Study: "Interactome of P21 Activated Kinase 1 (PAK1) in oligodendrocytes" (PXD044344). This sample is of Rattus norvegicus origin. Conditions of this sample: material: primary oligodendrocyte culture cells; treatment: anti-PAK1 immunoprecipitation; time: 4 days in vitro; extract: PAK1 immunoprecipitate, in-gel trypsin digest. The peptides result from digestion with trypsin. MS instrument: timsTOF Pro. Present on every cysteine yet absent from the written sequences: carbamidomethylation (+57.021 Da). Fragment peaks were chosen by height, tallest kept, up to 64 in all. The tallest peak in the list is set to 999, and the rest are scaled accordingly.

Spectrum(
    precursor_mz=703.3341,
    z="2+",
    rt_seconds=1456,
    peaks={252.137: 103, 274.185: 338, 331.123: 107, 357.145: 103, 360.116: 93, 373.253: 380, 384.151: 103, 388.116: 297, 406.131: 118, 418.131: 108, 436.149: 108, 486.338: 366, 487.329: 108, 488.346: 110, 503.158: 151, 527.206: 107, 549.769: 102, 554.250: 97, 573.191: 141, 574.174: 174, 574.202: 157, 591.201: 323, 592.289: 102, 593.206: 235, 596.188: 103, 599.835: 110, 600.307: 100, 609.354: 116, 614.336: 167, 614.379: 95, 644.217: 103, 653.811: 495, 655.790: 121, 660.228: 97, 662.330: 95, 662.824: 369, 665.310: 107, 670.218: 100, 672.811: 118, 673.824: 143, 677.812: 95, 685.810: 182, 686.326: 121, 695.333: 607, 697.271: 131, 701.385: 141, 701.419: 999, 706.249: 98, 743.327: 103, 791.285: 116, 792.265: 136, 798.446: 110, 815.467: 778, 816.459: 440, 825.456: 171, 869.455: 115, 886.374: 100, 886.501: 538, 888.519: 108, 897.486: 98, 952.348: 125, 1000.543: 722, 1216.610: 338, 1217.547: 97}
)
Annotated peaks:
274.185	y2 +VR
373.253	y3 +V
486.338	y4 +L
701.419	y6 +SQ
815.467	y7 +N
886.501	y8 +A
1000.543	y9 +N
1216.610	y11 +TD
406.131	b3 +[+42.0106]-M[+15.9949]TD
591.201	b5 +NA
792.265	b7 +NS
798.446	y7-NH3
549.769	y10-NH3++
600.307	y11-NH3++
388.116	b3-H2O
527.206	b5-CH4SO
573.191	b5-H2O
574.174	b5-NH3
331.123	int(TDN)
Putative peptide: [+42.0106]-M[+15.9949]TDNANSQLVVR (99%)
Mods: acetylation on the N-terminus and oxidation on M1
Theoretical neutral mass: 1404.6667 Da
Error: -9.3 ppm
Taxon: Rattus norvegicus
Residues the ladder does not order: T2-D3, V11-R12